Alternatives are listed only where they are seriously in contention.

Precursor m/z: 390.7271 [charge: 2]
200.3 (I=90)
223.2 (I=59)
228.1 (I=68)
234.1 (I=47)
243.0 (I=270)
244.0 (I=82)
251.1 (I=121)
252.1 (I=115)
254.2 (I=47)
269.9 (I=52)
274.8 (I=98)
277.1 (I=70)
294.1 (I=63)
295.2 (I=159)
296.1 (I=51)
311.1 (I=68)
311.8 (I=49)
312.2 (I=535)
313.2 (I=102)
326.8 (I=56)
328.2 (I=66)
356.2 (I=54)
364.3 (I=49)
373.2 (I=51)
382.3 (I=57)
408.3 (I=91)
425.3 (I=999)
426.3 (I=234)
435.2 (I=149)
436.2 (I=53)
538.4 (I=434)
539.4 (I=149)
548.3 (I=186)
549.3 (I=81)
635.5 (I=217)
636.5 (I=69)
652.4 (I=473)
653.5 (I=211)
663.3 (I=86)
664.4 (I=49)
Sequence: GAINIHR
Match confidence: tentative, 60%
Other contenders: NGALLHR (speculative, 10%); none of these (speculative, 30%)
Precursor neutral mass: 779.440 Da
Fragment assignments, taking the likeliest candidate: 425.3 is y(3), 312.2 is y(2), 652.4 is y(5), 426.3 is y(3) isotope, 653.5 is y(5) isotope, 408.3 is y(3)-NH3, 294.1 is y(2)-H2O, 326.8 is y(5)^2+, 356.2 is b(4)

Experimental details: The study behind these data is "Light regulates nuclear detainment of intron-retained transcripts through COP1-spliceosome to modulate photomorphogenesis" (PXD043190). Sample: Arabidopsis thaliana. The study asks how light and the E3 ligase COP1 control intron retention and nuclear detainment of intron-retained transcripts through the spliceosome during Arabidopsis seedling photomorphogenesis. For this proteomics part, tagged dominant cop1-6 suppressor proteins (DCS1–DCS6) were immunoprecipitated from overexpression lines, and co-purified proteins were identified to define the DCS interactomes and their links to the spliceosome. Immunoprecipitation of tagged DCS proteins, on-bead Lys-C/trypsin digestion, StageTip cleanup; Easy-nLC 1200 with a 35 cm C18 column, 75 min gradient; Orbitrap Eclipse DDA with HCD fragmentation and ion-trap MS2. The enzyme used for digestion was trypsin. The data were collected using HCD fragmentation. Fragment tolerance: 0.5 m/z.